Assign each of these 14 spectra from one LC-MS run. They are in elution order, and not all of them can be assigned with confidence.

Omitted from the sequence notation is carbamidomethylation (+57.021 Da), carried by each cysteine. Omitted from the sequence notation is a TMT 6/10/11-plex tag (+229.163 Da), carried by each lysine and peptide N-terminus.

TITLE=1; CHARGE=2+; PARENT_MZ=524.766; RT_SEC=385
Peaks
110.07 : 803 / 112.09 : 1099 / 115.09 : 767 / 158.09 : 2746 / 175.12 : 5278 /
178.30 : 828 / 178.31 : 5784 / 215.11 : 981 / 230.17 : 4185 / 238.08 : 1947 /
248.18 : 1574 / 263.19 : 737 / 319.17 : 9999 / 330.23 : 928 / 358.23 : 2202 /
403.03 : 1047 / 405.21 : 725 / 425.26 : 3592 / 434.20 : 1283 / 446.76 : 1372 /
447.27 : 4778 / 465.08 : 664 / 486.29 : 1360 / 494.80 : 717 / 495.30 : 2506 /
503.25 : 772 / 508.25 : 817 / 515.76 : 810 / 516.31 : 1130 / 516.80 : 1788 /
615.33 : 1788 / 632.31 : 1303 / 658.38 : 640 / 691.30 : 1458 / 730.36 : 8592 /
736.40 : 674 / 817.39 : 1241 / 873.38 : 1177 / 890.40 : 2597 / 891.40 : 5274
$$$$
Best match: QQEDSGR [probable]
Chemical formula: C38[13C]4H70N13[15N]O17
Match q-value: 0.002
Matched peaks: 112.09: Imm-R-NH3 | 158.09: y1-NH3 | 175.12: y1 | 215.11: y2-NH3 | 230.17: cleaved tag | 319.17: y3 | 330.23: a1 | 358.23: b1 | 434.20: y4 | 486.29: b2 | 515.76: precursor-H2O++ | 615.33: b3 | 691.30: y6 | 730.36: b4 | 817.39: b5

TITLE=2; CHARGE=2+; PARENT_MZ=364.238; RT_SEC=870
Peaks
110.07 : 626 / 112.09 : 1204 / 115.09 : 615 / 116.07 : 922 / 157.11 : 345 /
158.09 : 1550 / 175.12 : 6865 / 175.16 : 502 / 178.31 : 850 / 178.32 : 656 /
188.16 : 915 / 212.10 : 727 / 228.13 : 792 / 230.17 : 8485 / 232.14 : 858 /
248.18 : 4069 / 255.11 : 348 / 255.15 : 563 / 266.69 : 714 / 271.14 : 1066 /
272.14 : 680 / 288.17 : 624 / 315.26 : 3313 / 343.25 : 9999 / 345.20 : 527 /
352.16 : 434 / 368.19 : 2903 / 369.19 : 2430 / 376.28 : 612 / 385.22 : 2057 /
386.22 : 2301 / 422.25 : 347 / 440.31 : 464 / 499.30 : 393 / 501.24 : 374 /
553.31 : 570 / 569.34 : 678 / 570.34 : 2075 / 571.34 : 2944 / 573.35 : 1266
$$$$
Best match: unknown

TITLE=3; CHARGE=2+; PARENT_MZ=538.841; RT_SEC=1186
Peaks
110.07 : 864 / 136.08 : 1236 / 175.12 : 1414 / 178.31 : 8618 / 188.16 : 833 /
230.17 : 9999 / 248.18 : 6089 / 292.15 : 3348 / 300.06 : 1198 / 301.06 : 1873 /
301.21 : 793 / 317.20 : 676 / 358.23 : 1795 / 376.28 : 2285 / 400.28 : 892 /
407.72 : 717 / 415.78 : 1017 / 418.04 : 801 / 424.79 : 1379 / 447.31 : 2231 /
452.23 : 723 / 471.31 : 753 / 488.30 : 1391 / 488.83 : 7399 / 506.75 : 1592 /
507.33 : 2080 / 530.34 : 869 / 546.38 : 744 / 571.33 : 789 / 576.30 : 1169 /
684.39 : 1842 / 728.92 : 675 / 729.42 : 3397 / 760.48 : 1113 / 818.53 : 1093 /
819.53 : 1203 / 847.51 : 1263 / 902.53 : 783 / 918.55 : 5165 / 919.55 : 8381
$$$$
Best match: no reliable match

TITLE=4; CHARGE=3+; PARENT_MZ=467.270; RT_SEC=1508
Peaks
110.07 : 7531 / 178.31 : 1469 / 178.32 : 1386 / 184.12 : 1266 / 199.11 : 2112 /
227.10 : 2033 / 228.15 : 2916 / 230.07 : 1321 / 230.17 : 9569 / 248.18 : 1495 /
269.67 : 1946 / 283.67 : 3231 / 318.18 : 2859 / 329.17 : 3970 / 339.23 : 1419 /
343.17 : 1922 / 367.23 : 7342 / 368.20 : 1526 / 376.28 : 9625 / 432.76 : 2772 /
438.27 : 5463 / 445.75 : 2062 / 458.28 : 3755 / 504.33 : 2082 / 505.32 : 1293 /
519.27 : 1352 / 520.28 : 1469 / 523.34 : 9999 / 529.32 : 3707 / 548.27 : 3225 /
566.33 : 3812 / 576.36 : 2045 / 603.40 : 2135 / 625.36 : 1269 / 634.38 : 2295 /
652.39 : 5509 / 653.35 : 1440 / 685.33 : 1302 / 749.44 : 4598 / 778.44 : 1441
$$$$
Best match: LDAHSAAEK [favoured]
Matched peaks: 110.07: Imm-H | 230.17: cleaved tag | 368.20: b5-H2O++ | 376.28: y1 | 458.28: b2 | 505.32: y2 | 520.28: y8-H2O++ | 529.32: b3 | 576.36: y3
Likely interfering peptide: HAQSPEFK (3+, m/z 467.94): 438.27: b2 | 523.34: y2 | 566.33: b3 | 652.39: y3 | 653.35: b4 | 749.44: y4

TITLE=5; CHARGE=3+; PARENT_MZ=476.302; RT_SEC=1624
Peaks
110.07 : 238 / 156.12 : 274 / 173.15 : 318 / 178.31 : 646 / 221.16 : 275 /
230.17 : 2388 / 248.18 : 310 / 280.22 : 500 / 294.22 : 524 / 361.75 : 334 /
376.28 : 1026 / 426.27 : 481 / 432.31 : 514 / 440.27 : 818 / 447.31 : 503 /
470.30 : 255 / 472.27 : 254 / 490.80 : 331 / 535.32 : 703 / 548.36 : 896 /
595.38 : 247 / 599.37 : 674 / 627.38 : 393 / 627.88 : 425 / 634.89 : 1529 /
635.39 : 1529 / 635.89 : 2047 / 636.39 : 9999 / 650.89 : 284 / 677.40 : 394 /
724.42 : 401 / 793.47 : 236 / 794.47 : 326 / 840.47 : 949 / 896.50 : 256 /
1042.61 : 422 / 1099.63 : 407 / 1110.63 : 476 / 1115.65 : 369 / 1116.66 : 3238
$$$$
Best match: none found

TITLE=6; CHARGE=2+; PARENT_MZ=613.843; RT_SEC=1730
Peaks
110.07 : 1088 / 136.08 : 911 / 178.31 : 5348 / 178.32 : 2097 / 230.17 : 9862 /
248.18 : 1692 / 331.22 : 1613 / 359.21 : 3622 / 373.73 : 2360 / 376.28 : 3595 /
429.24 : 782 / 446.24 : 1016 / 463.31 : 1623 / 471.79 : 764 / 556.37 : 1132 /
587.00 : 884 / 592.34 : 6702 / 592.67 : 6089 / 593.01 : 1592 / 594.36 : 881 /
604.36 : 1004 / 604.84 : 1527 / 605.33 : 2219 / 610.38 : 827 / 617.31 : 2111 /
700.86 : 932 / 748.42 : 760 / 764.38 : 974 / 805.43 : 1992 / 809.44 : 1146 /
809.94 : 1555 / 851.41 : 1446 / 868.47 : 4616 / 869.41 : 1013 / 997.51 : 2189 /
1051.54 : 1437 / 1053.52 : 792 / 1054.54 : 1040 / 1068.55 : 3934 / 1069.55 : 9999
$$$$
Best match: ESGNFSK [favoured]
Matched peaks: 230.17: cleaved tag | 331.22: a1 | 359.21: b1 | 376.28: y1 | 446.24: b2 | 463.31: y2 | 604.84: precursor-H2O++ | 605.33: precursor-NH3++ | 610.38: y3 | 617.31: b4 | 764.38: b5 | 851.41: b6 | 868.47: y6

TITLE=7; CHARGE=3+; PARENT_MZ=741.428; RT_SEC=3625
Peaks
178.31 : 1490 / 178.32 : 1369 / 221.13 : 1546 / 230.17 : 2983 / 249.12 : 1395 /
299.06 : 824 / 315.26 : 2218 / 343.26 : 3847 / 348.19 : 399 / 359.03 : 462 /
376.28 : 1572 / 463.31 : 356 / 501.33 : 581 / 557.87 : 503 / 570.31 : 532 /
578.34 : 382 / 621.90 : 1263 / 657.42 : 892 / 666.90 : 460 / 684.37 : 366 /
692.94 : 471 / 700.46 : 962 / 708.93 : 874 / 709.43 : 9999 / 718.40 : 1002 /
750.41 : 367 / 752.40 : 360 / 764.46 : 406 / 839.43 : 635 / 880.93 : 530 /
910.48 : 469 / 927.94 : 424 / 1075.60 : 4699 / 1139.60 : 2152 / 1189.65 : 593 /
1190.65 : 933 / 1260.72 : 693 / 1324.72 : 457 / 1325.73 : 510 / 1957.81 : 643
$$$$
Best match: no peptide assigned

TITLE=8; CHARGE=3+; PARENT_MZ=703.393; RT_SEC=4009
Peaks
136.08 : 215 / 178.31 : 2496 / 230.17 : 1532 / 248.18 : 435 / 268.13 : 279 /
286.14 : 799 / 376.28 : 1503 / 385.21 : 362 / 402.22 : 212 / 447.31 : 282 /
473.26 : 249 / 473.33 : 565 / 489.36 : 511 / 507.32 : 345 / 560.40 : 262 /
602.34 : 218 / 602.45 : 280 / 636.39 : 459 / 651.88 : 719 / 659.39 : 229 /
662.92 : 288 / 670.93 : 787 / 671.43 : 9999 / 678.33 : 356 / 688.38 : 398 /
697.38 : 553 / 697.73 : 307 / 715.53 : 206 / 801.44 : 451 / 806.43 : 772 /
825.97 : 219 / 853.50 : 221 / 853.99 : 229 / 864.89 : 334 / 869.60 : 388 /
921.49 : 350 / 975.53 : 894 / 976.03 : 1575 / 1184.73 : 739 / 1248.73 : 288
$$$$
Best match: unknown

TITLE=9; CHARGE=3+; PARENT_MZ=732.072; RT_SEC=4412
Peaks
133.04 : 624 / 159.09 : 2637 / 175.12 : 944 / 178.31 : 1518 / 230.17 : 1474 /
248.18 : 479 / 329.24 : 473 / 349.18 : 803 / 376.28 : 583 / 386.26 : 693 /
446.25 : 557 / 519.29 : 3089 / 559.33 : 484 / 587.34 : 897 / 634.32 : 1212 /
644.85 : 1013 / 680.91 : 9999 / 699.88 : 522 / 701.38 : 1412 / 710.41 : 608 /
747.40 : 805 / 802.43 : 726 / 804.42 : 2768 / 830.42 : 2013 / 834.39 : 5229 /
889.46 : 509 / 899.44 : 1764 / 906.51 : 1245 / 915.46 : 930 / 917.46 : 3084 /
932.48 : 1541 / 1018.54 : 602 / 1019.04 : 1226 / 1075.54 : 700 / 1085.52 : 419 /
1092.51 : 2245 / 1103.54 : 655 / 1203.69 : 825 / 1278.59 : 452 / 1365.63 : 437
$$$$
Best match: SEICDPKPSALSYLR [favoured]
Matched peaks: 133.04: Imm-C(cam) | 175.12: y1 | 230.17: cleaved tag | 446.25: b2 | 559.33: b3 | 644.85: b7++ | 680.91: y10++ | 834.39: b5 | 906.51: y8

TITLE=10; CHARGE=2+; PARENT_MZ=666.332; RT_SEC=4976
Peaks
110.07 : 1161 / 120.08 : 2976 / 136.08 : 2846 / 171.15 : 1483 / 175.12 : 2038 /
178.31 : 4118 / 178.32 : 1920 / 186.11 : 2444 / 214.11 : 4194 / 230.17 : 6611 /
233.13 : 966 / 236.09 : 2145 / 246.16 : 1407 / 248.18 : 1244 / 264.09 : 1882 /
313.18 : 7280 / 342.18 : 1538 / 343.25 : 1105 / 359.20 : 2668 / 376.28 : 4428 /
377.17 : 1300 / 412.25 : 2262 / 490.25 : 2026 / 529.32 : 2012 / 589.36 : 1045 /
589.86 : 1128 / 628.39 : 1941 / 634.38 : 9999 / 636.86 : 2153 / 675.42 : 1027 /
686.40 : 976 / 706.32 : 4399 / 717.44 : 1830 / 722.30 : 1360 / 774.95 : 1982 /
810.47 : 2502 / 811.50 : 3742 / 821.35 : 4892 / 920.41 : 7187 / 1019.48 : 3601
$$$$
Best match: none found

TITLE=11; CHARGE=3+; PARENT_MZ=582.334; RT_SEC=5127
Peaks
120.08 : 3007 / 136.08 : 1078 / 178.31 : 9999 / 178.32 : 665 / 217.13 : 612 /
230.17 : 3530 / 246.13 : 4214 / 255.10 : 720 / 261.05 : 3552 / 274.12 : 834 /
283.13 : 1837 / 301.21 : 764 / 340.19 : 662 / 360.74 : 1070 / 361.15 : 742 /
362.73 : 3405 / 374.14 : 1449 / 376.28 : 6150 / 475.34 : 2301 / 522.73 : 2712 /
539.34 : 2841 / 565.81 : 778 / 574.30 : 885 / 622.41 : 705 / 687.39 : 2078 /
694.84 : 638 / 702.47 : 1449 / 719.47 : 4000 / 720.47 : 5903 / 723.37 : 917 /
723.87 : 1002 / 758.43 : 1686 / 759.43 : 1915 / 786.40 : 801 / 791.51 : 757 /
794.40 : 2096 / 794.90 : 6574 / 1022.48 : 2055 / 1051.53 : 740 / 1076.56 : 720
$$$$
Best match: ESAGLAFSTLYK [favoured]
Matched peaks: 120.08: Imm-F | 136.08: Imm-Y | 230.17: cleaved tag | 376.28: y1 | 539.34: y2 | 574.30: b4 | 687.39: b5 | 758.43: b6

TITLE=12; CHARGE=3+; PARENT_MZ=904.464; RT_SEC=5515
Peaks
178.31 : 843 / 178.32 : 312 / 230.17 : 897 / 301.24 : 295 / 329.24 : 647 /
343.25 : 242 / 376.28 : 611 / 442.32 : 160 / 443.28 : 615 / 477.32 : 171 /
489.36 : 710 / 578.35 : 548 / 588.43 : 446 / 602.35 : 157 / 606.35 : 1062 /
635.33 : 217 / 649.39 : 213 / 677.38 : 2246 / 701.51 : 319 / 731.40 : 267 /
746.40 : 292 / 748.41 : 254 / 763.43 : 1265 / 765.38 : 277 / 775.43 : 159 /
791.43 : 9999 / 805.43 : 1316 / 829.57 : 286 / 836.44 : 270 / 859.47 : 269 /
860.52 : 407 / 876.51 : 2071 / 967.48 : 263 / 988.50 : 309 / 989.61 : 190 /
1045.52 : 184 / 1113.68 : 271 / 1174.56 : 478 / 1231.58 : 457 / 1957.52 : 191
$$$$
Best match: IVCEQEGEGPCSFCGALVLK [secure]
Chemical formula: C111[13C]8H193N27[15N]2O36S3
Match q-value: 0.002
Matched peaks: 230.17: cleaved tag | 343.25: b1 | 376.28: y1 | 442.32: b2 | 489.36: y2 | 588.43: y3 | 701.51: y4 | 731.40: b4 | 829.57: y6 | 988.50: b6 | 989.61: y7 | 1045.52: b7 | 1174.56: b8 | 1231.58: b9

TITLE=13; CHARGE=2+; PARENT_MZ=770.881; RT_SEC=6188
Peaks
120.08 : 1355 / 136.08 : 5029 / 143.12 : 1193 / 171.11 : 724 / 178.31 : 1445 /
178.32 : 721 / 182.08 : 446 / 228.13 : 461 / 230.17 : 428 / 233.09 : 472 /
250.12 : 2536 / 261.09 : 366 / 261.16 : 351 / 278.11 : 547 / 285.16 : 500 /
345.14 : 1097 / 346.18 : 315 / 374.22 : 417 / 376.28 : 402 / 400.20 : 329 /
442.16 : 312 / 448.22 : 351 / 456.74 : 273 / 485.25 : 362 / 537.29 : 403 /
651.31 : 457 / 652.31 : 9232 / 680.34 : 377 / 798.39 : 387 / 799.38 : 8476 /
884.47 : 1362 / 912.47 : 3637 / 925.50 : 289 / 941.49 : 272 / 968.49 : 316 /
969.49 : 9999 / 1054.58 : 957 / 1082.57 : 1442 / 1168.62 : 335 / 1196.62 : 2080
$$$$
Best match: none found

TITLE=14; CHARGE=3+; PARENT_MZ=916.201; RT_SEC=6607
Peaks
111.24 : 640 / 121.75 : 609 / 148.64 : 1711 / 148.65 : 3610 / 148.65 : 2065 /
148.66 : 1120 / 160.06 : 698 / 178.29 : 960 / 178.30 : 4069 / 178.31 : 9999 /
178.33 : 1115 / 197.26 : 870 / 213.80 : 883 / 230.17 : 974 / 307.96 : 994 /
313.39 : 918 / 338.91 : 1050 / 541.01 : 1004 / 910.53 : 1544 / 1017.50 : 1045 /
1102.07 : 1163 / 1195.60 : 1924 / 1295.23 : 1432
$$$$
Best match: not identified

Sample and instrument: Sample origin: Arabidopsis thaliana. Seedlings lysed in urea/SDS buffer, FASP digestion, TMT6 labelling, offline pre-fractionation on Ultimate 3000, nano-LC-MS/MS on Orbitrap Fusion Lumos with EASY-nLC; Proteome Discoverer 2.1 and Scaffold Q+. Sample conditions: strain: Col-4; material: seedlings; genotype: wild type; medium: half-strength Murashige and Skoog, 1% sucrose, agar; fraction: 5. The enzyme used for digestion was trypsin. Acquisition details: instrument Orbitrap Fusion Lumos, fragmentation HCD.